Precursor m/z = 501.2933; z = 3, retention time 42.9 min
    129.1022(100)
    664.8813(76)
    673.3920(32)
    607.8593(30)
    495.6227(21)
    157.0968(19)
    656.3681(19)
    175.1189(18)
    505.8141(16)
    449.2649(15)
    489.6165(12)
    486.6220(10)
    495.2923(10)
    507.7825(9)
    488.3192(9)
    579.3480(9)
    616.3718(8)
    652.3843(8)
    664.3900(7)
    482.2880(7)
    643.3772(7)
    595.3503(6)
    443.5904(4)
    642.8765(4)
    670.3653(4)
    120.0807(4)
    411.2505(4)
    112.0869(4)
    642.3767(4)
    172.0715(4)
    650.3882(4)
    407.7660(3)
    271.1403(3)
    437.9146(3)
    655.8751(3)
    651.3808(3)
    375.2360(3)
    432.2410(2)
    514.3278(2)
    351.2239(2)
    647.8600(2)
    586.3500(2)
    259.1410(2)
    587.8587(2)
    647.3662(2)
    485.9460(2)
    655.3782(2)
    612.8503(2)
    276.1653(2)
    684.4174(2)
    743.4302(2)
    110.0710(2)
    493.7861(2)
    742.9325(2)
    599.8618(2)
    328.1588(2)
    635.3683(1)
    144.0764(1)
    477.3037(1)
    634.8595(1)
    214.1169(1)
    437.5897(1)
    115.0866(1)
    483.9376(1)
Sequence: GVNGFGRIGRLVTR - 0.99
Elemental formula: C65H112N24O17
Monoisotopic mass: 1500.8637 Da
Bond coverage: 11 of 13
From protein: Glyceraldehyde-3-phosphate dehydrogenase (GAPDH, P04406)
Residues: 7-20
Observed mass: 1500.858 Da
Residues the ladder does not order: G6-R7, G9-R10
Assigned peaks: 112.0869 R-NH3 immonium, 120.0807 F immonium, 129.1022 a2, 144.0764 NG-CO internal, 157.0968 b2, 172.0715 NG internal, 175.1189 y1, 214.1169 VN internal, 259.1410 y2-NH3, 271.1403 b3, 276.1653 y2, 328.1588 b4, 351.2239 y6++, 375.2360 y3, 407.7660 y7++, 411.2505 y11+++, 449.2649 y12+++, 477.3037 y8-NH3++, 482.2880 y13+++, 488.3192 y4, 495.2923 p-H2O+++, 495.6227 p-NH3+++, 505.8141 y9-NH3++, 507.7825 b10++, 514.3278 y9++, 579.3480 y10-NH3++, 587.8587 y10++, 607.8593 y11-NH3++, 616.3718 y11++, 655.3782 b13-H2O++, 655.8751 b13-NH3++, 664.3900 b13++, 664.8813 y12-NH3++, 673.3920 y12++, 684.4174 y6-NH3

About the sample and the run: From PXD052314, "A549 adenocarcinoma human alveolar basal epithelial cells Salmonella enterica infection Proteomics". Species in the dataset: Escherichia coli and Homo sapiens. Sample details: strain: A549; material: cells. There was no protease digestion in this experiment. The peptide ions were fragmented by HCD; the mass spectrometer was Orbitrap Exploris 480.